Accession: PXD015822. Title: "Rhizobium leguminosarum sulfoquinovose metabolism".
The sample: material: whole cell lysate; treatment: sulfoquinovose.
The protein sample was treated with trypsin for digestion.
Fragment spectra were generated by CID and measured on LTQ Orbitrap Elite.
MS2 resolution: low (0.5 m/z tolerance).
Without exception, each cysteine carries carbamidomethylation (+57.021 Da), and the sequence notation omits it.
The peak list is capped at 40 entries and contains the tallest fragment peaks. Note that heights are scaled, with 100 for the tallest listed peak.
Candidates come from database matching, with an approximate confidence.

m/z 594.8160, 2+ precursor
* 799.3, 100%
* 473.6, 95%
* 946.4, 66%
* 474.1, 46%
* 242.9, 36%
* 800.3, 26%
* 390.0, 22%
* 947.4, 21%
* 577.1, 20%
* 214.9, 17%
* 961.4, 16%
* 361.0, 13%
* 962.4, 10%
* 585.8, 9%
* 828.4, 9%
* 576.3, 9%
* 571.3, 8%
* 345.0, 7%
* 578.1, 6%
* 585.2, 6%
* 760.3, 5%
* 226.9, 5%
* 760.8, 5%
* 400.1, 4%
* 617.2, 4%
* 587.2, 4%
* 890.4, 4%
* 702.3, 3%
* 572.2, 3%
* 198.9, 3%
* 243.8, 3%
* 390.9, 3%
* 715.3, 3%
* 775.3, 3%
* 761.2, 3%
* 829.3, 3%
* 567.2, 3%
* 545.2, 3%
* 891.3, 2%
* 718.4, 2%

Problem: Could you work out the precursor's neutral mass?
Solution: (m/z − 1.00728) × 2 = 1187.617 Da.

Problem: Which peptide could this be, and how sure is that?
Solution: LEFPDLLGER (0.99)

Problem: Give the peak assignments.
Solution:
361.0	y3 +GER
474.1	y4 +L
587.2	y5 +L
702.3	y6 +D
799.3	y7 +P
400.1	y7++
946.4	y8 +F
473.6	y8++
242.9	b2 +LE
390.0	b3 +F
715.3	b6 +PDL
828.4	b7 +L
214.9	a2
585.8	p-H2O++
390.9	b3 isotope
800.3	y7 isotope
829.3	b7 isotope
947.4	y8 isotope

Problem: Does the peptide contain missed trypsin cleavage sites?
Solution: No.

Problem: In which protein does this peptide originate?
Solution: Glycogen synthase (glgA, A0A154IS50, Rhizobium leguminosarum), residues 58 to 67 (shared; other genes: 1).

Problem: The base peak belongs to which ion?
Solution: That peak, m/z 799.3, is y7: the last 7 residues (PDLLGER), charge 1+.